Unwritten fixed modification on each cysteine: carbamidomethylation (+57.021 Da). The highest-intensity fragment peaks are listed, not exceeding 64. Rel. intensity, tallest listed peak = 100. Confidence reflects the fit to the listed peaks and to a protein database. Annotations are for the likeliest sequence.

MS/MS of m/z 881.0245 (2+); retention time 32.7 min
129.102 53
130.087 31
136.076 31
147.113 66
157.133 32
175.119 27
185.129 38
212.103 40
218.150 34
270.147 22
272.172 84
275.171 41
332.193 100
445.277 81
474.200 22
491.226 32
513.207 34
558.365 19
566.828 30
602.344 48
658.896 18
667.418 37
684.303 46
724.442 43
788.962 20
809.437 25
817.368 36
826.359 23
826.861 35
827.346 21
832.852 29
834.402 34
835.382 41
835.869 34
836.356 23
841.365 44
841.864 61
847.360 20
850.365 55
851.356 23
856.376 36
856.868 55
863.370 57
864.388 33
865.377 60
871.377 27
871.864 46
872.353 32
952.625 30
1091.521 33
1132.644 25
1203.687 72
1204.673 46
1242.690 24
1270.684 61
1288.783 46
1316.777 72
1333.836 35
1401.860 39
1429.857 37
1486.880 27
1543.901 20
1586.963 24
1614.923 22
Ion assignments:
y1 +K	147.113
y2 +A	218.150
y3 +G	275.171
y4 +G	332.193
y5 +L	445.277
y6 +I	558.365
y10	952.625
y13 +PQR	1333.836
y13++	667.418
y14++ +N	724.442
y15++ +E	788.962
b2 +AL	185.129
b7	809.437
b10 +PLL	1132.644
b10++	566.828
b11 +A	1203.687
b11++	602.344
b12 +I	1316.777
b12++	658.896
b13 +L	1429.857
b14 +G	1486.880
b15 +G	1543.901
b16 +A	1614.923
y1-H2O	129.102
y1-NH3	130.087
a2	157.133
a12	1288.783
a13	1401.860
int NP	212.103
Candidate: ALENPQRPLLAILGGAK, probability 99%
Modifications: none
Calculated mass: 1760.0309 Da
Intensity explained: 47%
Bond coverage: 11 of 16
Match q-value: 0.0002
Protein: Phosphoglycerate kinase (PGK, P27362)
Species: Plasmodium falciparum
Measured neutral mass: 1760.034 Da

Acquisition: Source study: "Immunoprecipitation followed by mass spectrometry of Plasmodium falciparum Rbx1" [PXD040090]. In terms of species, the sample is from Plasmodium falciparum 3D7. Sample details: genotype: episomal PfRbx1-myc expression; treatment: Myc-Trap immunoprecipitation; extract: anti-Myc immunoprecipitate eluate. The sample was digested using trypsin. For these measurements the instrument was Q Exactive HF and fragmentation was done by HCD.